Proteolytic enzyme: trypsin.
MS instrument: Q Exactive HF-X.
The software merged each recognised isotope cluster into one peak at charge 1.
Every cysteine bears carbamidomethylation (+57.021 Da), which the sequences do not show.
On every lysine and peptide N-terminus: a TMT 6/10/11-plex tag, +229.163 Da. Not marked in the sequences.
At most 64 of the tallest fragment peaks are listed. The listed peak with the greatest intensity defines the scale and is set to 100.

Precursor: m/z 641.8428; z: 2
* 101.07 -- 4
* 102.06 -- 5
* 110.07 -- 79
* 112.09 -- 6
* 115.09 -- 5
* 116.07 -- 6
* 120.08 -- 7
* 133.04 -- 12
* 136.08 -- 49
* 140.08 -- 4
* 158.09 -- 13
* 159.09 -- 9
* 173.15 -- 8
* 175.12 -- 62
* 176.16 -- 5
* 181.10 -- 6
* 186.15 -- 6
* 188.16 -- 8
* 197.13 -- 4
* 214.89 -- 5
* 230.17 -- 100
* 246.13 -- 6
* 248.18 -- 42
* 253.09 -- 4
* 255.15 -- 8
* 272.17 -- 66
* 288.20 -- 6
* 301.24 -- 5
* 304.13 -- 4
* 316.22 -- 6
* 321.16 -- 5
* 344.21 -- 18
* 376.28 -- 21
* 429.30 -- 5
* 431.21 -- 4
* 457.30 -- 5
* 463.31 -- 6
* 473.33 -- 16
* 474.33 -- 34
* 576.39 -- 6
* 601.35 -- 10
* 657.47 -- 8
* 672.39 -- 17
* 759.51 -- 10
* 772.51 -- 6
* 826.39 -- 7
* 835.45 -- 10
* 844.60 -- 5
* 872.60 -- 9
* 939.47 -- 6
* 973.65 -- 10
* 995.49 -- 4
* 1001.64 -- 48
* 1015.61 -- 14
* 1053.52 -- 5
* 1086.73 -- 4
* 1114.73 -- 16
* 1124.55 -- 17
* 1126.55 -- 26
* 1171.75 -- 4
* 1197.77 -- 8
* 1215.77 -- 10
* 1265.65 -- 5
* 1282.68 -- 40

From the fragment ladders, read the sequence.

The precursor is at m/z 641.8428, its charge is 2+, and its neutral mass is 1281.671 Da.

y series, C-terminal end first, starting from the mass of water plus a proton (19.018):
y1 175.12: +156.10 = R
y2 288.20: +113.08 = L/I
y? 826.39: +538.19 = residues not identified by this step
y? 939.47: +113.08 = L/I
The last y ion falls 343.21 short of MH+, which corresponds to N with the terminal +229.16

b ladder, read from the N-terminal end, beginning with a proton (1.007):
b1 344.21: +343.20 = N with the terminal +229.16
b2 457.30: +113.09 = L/I
b4 601.35: +144.05 = tentatively G + S, order unknown
b5 672.39: +71.04 = A
b6 835.45: +163.06 = Y
b7 995.49: +160.04 = C(+57.02)
Interval from the last b ion to the full peptide (MH+ less H2O): 269.18 = tentatively L/I + R, order unknown

The steps fix NL{144.05}AYCLR, where a mass stands for residues that they leave open. L stands for leucine or isoleucine, which have the same mass.

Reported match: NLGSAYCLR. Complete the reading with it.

GS weighs 144.053, for the gap of 144.05.
The whole peptide comes to 1281.670 Da, against 1281.671 measured.

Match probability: 0.99
What each peak is: 175.12 y1; 288.20 y2; 826.39 y7; 939.47 y8; 344.21 b1; 457.30 b2; 601.35 b4; 672.39 b5; 835.45 b6; 995.49 b7; 158.09 y1-NH3; 431.21 y3-NH3; 316.22 a1; 429.30 a2; 1282.68 prec; 112.09 imm. R-NH3; 133.04 imm. C(cam); 136.08 imm. Y; 230.17 tag ion